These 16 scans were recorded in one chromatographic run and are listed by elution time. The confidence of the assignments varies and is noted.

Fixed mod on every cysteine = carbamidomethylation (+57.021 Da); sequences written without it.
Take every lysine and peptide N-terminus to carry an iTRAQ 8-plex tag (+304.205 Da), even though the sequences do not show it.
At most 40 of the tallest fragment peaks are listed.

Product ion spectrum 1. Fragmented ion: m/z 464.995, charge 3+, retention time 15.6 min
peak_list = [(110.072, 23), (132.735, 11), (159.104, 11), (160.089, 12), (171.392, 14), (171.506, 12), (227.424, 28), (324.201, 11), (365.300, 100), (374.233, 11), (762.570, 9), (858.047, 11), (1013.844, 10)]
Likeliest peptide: none found

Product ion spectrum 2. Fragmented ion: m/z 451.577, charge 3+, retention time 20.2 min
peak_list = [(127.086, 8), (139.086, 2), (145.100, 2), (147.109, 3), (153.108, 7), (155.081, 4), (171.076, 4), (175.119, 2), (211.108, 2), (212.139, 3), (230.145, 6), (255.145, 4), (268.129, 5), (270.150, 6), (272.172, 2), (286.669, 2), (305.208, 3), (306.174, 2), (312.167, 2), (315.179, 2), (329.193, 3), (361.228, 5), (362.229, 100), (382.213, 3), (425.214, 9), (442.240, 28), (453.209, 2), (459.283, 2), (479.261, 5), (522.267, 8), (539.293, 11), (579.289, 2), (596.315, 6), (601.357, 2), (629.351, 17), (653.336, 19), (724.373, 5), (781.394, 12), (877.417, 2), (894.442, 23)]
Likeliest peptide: no confident match

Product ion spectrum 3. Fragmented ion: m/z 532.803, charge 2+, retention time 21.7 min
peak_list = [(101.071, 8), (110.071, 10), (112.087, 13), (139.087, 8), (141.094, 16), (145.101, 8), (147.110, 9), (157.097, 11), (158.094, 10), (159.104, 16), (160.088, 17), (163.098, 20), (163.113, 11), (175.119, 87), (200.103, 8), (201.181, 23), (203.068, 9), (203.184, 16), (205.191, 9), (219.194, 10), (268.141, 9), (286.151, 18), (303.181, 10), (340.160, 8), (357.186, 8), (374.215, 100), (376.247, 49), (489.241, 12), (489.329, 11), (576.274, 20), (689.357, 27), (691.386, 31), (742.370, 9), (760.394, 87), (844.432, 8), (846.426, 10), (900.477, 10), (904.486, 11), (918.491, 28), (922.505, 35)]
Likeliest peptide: ALSDAQR, probability 95%
Modifications: only the fixed ones
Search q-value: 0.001
What each peak is: 175.119: y1+ +R, 303.181: y2+ +Q, 374.215: y3+ +A, 489.241: y4+ +D, 576.274: y5+ +S, 689.357: y6+ +L, 376.247: b1+ +A, 489.329: b2+ +L, 691.386: b4+ +SD, 158.094: y1-NH3+, 286.151: y2-NH3+, 357.186: y3-NH3+, 200.103: internal AQ, 203.068: internal SD, 101.071: Imm-Q, 112.087: Imm-R-NH3

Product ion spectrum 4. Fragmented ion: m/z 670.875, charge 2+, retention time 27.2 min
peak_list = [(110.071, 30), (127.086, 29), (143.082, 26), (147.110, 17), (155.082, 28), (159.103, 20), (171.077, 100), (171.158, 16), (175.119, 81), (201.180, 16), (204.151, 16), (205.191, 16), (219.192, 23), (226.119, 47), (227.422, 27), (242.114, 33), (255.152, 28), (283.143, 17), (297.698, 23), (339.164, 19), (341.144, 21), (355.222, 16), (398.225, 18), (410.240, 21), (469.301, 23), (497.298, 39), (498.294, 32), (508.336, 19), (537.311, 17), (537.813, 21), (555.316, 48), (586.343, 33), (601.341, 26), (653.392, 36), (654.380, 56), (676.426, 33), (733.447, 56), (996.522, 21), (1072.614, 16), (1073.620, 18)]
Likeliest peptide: unidentified

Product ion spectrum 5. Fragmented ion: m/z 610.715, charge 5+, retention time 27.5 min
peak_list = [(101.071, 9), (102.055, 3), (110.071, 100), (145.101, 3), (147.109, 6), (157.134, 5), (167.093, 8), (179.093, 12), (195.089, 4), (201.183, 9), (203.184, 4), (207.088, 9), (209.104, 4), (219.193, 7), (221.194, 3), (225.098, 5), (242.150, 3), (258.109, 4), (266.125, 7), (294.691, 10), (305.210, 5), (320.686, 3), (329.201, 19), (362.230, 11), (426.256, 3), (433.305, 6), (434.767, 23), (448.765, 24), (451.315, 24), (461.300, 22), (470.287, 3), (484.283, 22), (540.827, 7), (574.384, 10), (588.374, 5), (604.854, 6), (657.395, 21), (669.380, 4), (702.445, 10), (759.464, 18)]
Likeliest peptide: not identified

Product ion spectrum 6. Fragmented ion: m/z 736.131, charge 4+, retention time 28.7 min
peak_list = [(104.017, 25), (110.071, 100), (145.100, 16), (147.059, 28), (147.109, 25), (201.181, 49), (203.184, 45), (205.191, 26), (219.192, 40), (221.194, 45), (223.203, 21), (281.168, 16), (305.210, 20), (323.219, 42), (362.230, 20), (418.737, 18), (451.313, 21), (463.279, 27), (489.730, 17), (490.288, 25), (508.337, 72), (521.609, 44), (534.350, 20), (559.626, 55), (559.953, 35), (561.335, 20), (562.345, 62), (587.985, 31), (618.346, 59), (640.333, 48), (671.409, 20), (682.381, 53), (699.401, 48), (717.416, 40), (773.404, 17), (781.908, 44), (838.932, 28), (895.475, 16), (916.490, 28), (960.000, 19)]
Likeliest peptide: no reliable match

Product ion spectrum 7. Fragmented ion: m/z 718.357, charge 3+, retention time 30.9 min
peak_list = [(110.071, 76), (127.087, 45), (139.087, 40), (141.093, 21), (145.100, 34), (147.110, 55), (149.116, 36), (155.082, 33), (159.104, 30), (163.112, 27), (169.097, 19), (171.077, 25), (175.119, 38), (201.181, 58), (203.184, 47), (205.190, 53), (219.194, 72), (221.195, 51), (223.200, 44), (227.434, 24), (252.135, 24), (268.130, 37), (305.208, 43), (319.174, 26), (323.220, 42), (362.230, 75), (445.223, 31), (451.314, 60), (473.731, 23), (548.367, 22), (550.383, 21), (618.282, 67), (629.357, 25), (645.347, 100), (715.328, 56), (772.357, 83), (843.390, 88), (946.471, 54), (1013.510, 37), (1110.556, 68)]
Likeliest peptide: no reliable match

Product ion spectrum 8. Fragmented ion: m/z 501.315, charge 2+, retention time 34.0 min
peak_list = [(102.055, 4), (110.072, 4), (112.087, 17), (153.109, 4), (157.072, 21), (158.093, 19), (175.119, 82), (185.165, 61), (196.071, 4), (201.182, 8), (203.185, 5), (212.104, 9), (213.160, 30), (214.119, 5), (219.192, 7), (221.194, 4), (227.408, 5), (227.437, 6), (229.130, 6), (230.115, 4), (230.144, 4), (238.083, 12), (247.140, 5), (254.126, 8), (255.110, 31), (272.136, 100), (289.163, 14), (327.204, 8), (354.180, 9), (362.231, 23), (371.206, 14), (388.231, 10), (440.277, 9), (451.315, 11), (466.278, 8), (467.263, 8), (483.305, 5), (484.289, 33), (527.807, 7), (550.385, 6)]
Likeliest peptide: no reliable match

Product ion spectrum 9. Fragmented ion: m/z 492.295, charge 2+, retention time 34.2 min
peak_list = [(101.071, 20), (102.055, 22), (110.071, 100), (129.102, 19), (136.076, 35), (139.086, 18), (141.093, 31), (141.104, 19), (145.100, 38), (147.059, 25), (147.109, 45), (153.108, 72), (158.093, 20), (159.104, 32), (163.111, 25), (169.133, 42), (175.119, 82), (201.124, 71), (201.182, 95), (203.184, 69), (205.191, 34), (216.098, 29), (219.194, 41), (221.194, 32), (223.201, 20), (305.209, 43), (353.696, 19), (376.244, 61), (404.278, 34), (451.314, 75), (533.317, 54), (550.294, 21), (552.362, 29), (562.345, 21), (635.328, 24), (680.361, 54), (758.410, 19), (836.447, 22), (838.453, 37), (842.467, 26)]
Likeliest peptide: no reliable match

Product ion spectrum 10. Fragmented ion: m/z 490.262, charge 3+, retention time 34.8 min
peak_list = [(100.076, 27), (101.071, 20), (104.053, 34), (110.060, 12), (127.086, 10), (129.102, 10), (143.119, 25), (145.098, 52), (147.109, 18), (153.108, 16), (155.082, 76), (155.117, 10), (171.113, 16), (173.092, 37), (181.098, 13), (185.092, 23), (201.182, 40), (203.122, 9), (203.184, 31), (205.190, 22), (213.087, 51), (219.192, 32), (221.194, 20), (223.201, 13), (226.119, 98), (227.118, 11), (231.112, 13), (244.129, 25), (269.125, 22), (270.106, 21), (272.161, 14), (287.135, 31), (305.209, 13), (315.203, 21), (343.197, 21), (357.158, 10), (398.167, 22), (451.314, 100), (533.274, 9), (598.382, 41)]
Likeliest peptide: no peptide assigned

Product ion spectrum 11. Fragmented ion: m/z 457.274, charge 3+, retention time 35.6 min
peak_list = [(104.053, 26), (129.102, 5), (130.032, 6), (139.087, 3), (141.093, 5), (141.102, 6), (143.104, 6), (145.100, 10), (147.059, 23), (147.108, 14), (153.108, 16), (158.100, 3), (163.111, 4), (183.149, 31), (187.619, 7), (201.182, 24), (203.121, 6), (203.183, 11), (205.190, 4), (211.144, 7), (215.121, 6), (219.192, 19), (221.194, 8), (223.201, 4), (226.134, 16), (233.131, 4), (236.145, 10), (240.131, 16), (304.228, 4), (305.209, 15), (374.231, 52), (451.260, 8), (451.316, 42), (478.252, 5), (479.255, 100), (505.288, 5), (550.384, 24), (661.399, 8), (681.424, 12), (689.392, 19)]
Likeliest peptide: AEIDSVK, probability 35%; alternatively another sequence or form, probability 65%
What each peak is: 451.316: y1+ +K, 550.384: y2+ +V, 505.288: b2+ +AE

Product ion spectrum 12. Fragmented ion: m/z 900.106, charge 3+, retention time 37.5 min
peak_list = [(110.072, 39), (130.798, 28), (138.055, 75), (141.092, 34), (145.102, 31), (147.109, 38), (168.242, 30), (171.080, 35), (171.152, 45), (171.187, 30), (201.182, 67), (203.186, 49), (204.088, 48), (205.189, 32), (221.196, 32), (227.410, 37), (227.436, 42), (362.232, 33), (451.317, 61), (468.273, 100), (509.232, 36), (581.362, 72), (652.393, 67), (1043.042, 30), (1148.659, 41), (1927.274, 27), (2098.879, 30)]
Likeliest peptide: unidentified

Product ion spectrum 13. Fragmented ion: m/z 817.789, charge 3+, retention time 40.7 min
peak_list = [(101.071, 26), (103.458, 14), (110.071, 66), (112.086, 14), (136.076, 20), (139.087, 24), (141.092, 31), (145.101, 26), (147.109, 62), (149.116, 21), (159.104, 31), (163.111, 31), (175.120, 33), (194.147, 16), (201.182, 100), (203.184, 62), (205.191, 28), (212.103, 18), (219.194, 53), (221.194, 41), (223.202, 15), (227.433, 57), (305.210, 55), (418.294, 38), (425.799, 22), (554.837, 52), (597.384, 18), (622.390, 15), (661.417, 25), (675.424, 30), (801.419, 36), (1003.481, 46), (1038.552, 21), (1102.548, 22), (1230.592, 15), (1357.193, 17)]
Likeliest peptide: LKEELQVSDEQLQQR, probability 95%
Modifications: only the fixed ones
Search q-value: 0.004
What each peak is: 175.120: y1+ +R, 801.419: y6+, 1003.481: y8+ +SD, 1102.548: y9+ +V, 1230.592: y10+ +Q, 418.294: b1+ +L, 425.799: b2++ +K, 554.837: b4++ +EE, 675.424: b6++ +LQ, 101.071: Imm-Q, 112.086: Imm-R-NH3, 305.210: whole tag

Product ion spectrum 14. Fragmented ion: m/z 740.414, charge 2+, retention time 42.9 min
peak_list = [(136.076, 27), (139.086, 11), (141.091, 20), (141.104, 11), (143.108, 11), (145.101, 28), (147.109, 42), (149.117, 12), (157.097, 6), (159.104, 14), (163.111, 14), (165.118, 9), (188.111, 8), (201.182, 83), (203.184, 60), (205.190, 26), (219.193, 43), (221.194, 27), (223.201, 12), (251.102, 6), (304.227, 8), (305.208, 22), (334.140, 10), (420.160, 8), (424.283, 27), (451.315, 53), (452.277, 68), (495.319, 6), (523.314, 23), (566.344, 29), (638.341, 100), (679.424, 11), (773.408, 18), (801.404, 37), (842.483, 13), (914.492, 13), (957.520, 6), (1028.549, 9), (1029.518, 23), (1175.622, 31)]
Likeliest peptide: no peptide assigned

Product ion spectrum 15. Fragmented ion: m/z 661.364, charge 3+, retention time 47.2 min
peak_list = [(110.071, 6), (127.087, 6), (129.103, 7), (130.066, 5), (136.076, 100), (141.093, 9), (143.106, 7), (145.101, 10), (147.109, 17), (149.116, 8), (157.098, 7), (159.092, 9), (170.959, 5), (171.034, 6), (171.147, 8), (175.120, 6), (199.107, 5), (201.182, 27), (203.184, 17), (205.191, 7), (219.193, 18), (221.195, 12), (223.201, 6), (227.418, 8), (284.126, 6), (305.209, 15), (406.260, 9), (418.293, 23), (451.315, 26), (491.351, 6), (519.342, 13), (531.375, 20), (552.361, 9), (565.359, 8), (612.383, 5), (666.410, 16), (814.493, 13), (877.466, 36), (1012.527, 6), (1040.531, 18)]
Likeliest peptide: TLWGDYYINTK, probability 95%
Modifications: only the fixed ones
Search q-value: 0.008
What each peak is: 451.315: y1+ +K, 552.361: y2+ +T, 666.410: y3+ +N, 406.260: b1+ +T, 519.342: b2+ +L, 877.466: b5+ +WGD, 1040.531: b6+ +Y, 491.351: a2+, 136.076: Imm-Y, 159.092: Imm-W, 305.209: whole tag

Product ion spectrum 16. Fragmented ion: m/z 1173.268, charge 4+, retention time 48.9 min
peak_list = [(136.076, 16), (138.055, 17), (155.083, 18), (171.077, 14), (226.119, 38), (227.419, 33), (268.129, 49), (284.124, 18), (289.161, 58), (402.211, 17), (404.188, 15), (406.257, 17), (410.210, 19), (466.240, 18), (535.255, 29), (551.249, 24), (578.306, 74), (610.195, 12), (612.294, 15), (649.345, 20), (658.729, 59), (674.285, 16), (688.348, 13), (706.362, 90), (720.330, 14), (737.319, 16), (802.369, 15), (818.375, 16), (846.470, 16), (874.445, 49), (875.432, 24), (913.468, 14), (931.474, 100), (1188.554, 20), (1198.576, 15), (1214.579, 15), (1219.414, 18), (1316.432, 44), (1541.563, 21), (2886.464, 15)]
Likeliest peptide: unidentified

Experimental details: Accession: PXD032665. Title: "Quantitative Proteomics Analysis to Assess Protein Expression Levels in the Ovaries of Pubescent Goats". Origin (species): Capra hircus. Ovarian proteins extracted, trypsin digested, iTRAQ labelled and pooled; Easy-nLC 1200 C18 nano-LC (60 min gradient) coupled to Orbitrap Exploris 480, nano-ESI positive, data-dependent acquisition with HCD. Digestion was done with trypsin.